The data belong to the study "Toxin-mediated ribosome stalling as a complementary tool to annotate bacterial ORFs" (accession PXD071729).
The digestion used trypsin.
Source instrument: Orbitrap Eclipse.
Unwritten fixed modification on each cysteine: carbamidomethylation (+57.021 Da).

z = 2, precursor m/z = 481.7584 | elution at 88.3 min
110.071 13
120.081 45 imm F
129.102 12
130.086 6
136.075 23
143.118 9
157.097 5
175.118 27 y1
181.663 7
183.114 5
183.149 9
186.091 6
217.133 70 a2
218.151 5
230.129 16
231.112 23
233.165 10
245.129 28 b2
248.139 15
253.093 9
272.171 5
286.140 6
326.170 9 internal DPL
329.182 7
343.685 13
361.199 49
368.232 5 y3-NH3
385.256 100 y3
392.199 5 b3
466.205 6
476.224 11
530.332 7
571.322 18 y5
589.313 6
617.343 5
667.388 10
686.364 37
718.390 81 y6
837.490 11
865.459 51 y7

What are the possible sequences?
#1 PFFADPLR: firm, 99%

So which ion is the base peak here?
m/z 385.256 represents y3, namely the last 3 residues (PLR), charge 1+.

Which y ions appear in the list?
y1, y3, y5, y6 and y7.

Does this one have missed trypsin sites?
No.

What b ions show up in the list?
b2 and b3.